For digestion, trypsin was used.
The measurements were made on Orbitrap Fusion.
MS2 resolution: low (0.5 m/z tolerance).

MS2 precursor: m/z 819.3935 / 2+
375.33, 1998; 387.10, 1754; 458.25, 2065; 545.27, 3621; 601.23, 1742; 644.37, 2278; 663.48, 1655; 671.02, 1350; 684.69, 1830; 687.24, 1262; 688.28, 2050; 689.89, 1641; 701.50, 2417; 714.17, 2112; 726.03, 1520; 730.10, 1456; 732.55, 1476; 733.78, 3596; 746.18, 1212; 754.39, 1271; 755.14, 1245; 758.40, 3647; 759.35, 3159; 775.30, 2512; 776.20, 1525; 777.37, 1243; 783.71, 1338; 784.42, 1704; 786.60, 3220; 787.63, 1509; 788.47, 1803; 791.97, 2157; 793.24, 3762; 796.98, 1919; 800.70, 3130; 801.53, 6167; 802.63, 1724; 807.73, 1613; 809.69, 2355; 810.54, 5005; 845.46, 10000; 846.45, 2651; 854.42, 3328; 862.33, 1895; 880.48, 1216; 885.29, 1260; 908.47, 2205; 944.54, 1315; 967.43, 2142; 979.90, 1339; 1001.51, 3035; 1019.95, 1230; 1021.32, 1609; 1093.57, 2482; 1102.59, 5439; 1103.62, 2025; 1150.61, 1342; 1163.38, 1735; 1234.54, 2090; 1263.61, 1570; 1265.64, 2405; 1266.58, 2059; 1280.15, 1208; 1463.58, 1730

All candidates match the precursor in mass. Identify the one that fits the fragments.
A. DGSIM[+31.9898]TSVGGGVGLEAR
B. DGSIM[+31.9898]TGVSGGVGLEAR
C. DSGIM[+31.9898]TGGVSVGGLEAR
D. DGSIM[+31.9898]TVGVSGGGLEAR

Answer: B, DGSIM[+31.9898]TGVSGGVGLEAR.

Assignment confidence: 90%
Fragment annotation: y3 (375.33), y5 (545.27), y6 (644.37), y7 (701.50), y8 (758.40), y9 (845.46), y10 (944.54), y11 (1001.51), y12 (1102.59), y13 (1265.64), y14^2 (689.89), y15^2 (733.78), b8 (793.24), b9 (880.48), b12 (1093.57), b13 (1150.61), b14 (1263.61), b16 (1463.58), b8-18 (775.30), b9-18 (862.33), prec-18^2 (810.54), b8-18 13C (776.20), y9 13C (846.45), y12 13C (1103.62), y13 13C (1266.58)